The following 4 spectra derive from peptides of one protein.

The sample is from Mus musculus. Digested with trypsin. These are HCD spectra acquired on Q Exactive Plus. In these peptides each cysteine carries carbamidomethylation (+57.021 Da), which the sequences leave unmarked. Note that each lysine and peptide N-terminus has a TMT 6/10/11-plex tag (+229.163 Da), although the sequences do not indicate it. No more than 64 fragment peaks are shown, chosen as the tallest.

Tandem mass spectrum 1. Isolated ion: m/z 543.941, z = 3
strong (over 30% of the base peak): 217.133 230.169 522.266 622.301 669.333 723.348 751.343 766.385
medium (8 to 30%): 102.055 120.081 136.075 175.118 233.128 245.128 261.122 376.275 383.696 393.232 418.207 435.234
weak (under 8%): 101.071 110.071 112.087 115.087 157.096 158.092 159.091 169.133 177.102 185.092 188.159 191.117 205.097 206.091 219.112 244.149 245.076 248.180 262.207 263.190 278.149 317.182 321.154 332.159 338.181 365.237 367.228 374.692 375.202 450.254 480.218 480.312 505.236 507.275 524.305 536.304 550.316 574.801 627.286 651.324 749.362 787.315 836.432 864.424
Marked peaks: 175.118 -> y1, 338.181 -> y2, 435.234 -> y3, 522.266 -> y4, 669.333 -> y5, 766.385 -> y6, 383.696 -> y6++, 393.232 -> b1, 450.254 -> b2, 507.275 -> b3, 622.301 -> b4, 751.343 -> b5, 864.424 -> b6, 158.092 -> y1-NH3, 321.154 -> y2-NH3, 418.207 -> y3-NH3, 505.236 -> y4-NH3, 651.324 -> y5-H2O, 749.362 -> y6-NH3, 374.692 -> y6-H2O++, 365.237 -> a1, 723.348 -> a5, 836.432 -> a6, 157.096 -> int SP-CO, 185.092 -> int SP, 217.133 -> int PF-CO, 233.128 -> int PY-CO, 245.076 -> int DE, 245.128 -> int PF, 261.122 -> int PY, 332.159 -> int PFS, 102.055 -> Imm-E, 112.087 -> Imm-R-NH3, 120.081 -> Imm-F, 136.075 -> Imm-Y, 230.169 -> cleaved tag
Suggested sequence: YGGDEIPFSPYR (0.99)

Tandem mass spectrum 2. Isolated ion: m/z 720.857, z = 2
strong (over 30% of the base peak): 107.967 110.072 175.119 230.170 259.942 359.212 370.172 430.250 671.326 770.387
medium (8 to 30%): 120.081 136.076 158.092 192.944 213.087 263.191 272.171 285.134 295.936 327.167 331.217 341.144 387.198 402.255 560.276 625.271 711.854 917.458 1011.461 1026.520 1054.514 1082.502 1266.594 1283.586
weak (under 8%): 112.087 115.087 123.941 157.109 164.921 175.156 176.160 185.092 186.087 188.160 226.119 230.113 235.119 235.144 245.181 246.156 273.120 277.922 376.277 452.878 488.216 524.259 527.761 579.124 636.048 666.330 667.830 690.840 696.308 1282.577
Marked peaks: 175.119 -> y1, 387.198 -> y3, 524.259 -> y4, 671.326 -> y5, 1011.461 -> y8, 1082.502 -> y9, 359.212 -> b1, 430.250 -> b2, 770.387 -> b5, 917.458 -> b6, 1054.514 -> b7, 527.761 -> b7++, 1266.594 -> b9, 157.109 -> y1-H2O, 158.092 -> y1-NH3, 273.120 -> y2-NH3, 370.172 -> y3-NH3, 331.217 -> a1, 402.255 -> a2, 1026.520 -> a7, 711.854 -> precursor-H2O++, 185.092 -> int PD-CO, 213.087 -> int PD, 226.119 -> int PQ, 235.119 -> int HP, 285.134 -> int FH, 341.144 -> int PQD, 488.216 -> int PQDF, 625.271 -> int PQDFH, 110.072 -> Imm-H, 112.087 -> Imm-R-NH3, 120.081 -> Imm-F, 230.170 -> cleaved tag
Suggested sequence: EAPQDFHPDR (0.99)

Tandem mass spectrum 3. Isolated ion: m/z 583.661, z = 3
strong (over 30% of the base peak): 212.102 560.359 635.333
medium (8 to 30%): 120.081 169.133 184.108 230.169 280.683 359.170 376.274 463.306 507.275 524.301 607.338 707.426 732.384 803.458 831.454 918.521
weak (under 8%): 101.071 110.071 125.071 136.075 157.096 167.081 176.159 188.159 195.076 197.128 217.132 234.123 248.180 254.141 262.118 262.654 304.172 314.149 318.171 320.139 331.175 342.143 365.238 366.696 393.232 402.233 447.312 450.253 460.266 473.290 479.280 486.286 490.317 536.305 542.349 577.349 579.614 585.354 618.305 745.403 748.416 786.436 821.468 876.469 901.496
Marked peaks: 376.274 -> y1, 463.306 -> y2, 560.359 -> y3, 280.683 -> y3++, 707.426 -> y4, 821.468 -> y5, 918.521 -> y6, 393.232 -> b1, 450.253 -> b2, 507.275 -> b3, 635.333 -> b4, 732.384 -> b5, 831.454 -> b6, 542.349 -> y3-H2O, 803.458 -> y5-H2O, 402.233 -> y5-H2O++, 901.496 -> y6-NH3, 618.305 -> b4-NH3, 365.238 -> a1, 479.280 -> a3, 607.338 -> a4, 169.133 -> int PV-CO, 184.108 -> int PN-CO, 197.128 -> int PV, 212.102 -> int PN, 234.123 -> int NF-CO, 262.118 -> int NF, 359.170 -> int PNF, 101.071 -> Imm-Q, 120.081 -> Imm-F, 136.075 -> Imm-Y, 230.169 -> cleaved tag
Suggested sequence: YGGQPVPNFPSK (0.99)

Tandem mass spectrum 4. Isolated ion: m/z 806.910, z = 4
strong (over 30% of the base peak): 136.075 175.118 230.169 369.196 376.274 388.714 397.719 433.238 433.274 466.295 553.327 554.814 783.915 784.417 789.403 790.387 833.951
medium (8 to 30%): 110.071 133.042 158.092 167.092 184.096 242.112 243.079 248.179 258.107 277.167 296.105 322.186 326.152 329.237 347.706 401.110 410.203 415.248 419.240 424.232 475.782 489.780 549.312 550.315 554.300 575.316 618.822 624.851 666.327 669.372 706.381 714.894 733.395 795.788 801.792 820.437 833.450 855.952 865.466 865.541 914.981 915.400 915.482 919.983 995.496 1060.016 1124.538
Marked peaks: 175.118 -> y1, 865.541 -> y5, 433.274 -> y5++, 554.814 -> y7++, 733.395 -> y10++, 783.915 -> y11++, 833.450 -> y12++, 914.981 -> y13++, 329.237 -> b1, 466.295 -> b2, 553.327 -> b3, 277.167 -> b3++, 397.719 -> b6++, 865.466 -> b7, 433.238 -> b7++, 489.780 -> b8++, 554.300 -> b9++, 618.822 -> b10++, 158.092 -> y1-NH3, 388.714 -> b6-H2O++, 424.232 -> b7-H2O++, 242.112 -> int PSG, 110.071 -> Imm-H, 133.042 -> Imm-C(cam), 136.075 -> Imm-Y, 230.169 -> cleaved tag, 784.417 -> y11++ M+1, 833.951 -> y12++ M+1, 915.482 -> y13++ M+1
Suggested sequence: VHSPSGALEECYVTEIDQDKYAVR (0.99)

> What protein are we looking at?
Filamin-A (Flna, Q8BTM8).